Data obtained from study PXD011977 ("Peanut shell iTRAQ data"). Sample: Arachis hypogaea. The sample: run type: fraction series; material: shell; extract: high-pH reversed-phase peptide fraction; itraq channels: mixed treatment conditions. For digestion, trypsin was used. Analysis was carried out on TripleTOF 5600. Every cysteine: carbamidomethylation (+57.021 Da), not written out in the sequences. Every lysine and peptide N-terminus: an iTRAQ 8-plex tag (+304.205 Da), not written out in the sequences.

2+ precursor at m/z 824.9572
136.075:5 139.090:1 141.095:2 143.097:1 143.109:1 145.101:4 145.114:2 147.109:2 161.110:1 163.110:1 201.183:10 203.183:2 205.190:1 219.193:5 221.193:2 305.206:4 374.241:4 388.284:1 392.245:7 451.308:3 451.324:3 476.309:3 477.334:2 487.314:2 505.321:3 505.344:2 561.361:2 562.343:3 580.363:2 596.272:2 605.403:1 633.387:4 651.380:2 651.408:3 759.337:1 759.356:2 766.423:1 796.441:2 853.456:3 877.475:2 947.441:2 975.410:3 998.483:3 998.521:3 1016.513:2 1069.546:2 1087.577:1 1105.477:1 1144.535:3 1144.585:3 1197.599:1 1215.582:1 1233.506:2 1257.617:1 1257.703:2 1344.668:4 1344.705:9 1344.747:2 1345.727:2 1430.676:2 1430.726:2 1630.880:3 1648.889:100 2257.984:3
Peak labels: Y immonium 136.08 | b1 392.25 | y1 451.32 | a2 477.33 | b2-18 487.31 | b2 505.32 | b3 562.34 | y2 580.36 | b4 633.39 | y3 651.41 | y4 766.42 | b5 796.44 | y5 853.46 | b7 998.52 | y6 1016.51 | b8 1069.55 | y7 1087.58 | y8 1144.59
Candidate: SIGAYSDAEK
Est. probability: 0.99
Modifications: only the fixed ones
Formula: C58[13C]14H117N17[15N]2O24
Precursor error: +4.2 ppm
Share of listed intensity explained: 19%
Residues whose order the peaks leave open: none